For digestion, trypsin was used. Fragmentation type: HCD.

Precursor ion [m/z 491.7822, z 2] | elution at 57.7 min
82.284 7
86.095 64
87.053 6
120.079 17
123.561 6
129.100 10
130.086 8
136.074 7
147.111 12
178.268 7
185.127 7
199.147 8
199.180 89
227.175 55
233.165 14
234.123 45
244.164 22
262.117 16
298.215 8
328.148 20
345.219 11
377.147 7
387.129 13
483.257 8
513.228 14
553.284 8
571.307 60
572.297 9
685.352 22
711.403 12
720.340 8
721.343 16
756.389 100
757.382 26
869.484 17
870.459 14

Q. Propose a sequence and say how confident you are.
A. LLANPETPK 0.99

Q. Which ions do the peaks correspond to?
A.
ion	m/z
imm. L/I	86.095
y1-NH3	130.086
y1	147.111
internal LA	185.127
a2	199.180
b2	227.175
y2	244.164
b3	298.215
internal PET	328.148
y3	345.219
y5	571.307
y6	685.352
y7	756.389
y8	869.484

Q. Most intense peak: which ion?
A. Peak m/z 756.389 -> y7: the last 7 residues (ANPETPK), charge 1+.

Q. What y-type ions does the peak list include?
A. y1, y2, y3, y5, y6, y7 and y8.

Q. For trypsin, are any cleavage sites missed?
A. There are none.

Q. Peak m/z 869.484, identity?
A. That peak, m/z 869.484, is y8: the last 8 residues (LANPETPK), charge 1+.